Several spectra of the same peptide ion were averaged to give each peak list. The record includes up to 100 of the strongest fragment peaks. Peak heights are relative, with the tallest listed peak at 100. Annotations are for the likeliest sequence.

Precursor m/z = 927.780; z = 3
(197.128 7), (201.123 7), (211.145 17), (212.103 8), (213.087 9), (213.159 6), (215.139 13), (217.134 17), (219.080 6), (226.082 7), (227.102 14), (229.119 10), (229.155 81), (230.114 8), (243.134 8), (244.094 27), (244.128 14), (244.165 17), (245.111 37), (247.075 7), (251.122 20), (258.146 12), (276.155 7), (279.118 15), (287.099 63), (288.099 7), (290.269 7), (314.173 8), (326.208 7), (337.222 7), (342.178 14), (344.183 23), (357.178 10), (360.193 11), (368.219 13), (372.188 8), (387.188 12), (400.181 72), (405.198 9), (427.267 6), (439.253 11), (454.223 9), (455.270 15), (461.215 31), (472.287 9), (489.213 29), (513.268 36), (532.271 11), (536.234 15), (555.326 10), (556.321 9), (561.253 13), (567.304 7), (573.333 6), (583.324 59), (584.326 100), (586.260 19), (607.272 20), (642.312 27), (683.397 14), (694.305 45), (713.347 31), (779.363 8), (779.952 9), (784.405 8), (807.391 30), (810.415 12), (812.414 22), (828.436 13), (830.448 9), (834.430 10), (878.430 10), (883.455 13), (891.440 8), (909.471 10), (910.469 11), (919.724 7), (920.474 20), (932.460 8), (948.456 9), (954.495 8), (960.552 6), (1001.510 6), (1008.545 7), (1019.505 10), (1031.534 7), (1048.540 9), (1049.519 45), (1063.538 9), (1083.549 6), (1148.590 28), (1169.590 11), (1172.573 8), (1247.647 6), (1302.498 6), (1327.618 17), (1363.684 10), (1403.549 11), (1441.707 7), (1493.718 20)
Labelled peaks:
b2-H2O: 226.082
b2: 244.094
y2-H2O: 258.146
y2: 276.155
b3: 357.178
y3-H2O: 387.188
y3: 405.198
y4: 536.234
y5: 607.272
y6: 694.305
y7: 807.391
y8: 920.474
y9: 1049.519
y10: 1148.590
y11: 1247.647
y13: 1493.718
Suggested sequence: DQIIE(+43.99)AVAAM(+15.99)SVMDVVELISAMEEK
Assignment confidence: probable, 90%
Other possibilities: DQIIE(+43.99)AVAAMSVM(+15.99)DVVELISAMEEK - outside chance, 5%
The peaks do not settle the modification site.
Modified residues: carboxylation on E5 and oxidation on M10 | Calculated mass: 2780.3170 Da | Cleavages seen: 13 of 24 | Order not shown by the fragments: D1-Q2, I4-V12, M13-D14, E24-K25

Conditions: The sample was taken from Escherichia coli. The peptide ions were fragmented by HCD.